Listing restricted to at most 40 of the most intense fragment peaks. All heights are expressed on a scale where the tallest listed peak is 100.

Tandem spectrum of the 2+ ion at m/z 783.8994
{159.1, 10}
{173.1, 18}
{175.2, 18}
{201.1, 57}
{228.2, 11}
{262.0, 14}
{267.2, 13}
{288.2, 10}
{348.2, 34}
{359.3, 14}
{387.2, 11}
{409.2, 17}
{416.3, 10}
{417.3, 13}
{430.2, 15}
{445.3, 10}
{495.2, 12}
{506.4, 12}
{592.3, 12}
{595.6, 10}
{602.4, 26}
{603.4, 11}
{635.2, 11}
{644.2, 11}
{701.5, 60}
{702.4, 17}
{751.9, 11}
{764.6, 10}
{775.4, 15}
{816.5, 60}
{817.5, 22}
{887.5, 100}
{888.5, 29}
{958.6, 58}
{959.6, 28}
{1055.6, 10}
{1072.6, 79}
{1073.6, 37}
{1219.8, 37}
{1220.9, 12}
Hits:
1. AEFFNAADVTAAAIR - firm, 99%
Modified residues: none | Formula: C70H107N19O22 | Calculated mass: 1565.7838 Da | Precursor mass error: +0.3 ppm | Cleavages seen: 12 of 14 | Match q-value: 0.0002 | Neutral mass: 1565.784 Da | Stretches of unproven order: A1-E2, T10-A11
Peak labels: 173.1 (a2) | 175.2 (y1) | 201.1 (b2) | 288.2 (y2) | 348.2 (b3) | 359.3 (y3) | 430.2 (y4) | 495.2 (b4) | 592.3 (b5-NH3) | 602.4 (y6) | 603.4 (y6+i) | 701.5 (y7) | 702.4 (y7+i) | 816.5 (y8) | 817.5 (y8+i) | 887.5 (y9) | 888.5 (y9+i) | 958.6 (y10) | 959.6 (y10+i) | 1055.6 (y11-NH3) | 1072.6 (y11) | 1073.6 (y11+i) | 1219.8 (y12) | 1220.9 (y12+i)

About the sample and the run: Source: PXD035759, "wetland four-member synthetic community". Conditions of this sample: organism: Ruminiclostridium cellulolyticum + Desulfovibrio vulgaris + Methanospirillum hungatei + Methanosaeta concilii; strain: H10 + Hildenborough + JF-1 + GP6; material: cells (quad-culture cell pellet); medium: modified VM medium with 10 g/L cellulose. Protease used: trypsin. Instrument: LTQ Orbitrap Elite (fragmentation by HCD). Fragment tolerance: 0.5 m/z.